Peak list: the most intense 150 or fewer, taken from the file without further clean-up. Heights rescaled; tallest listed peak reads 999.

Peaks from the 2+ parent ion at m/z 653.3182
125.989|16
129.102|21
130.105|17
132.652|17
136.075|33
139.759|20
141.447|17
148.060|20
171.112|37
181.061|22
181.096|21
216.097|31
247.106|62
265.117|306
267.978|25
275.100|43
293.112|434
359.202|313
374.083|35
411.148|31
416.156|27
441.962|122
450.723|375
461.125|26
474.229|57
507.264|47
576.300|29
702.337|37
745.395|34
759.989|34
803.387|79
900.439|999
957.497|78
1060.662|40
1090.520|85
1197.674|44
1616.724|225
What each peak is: 900.44 is y8, 293.11 is b2, 450.72 is y8(2+), 359.20 is y3, 265.12 is a2, 803.39 is y7, 474.23 is y4, 507.26 is y9(2+), 275.10 is b2-18, 702.34 is y6, 136.08 is imm Y
First choice: EYLPTEVDPSR (prob. 99%)
Calculated monoisotopic mass: 1304.6248 Da
Mass error: -2.3 ppm
Share of listed intensity explained: 71%
Order taken from the database: E1-Y2, E6-V7, P9-R11

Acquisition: Species: Arabidopsis thaliana. Co-immunoprecipitation with anti-YFP beads coupled to shotgun proteomics was used to identify proteins bound to the plastid protein MKIP1 in Arabidopsis lines expressing MKIP1-YFP, with untransformed wild-type (Col-0) plants as controls. Three independent experiments with multiple replicate plants were analysed separately. Soluble leaf proteins immunoprecipitated with anti-YFP µMACS beads; TCA precipitation, microwave trypsin digestion, optional Phoenix cleanup; nanoAcquity C18 90-min gradient, Q Exactive DDA top12 HCD; MaxQuant. Conditions of this sample: strain: Col-0; extract: anti-YFP co-immunoprecipitate. For digestion, trypsin was used. Data acquired on Q Exactive. Where isotope peaks gave a fragment's charge, it was converted to its singly charged m/z.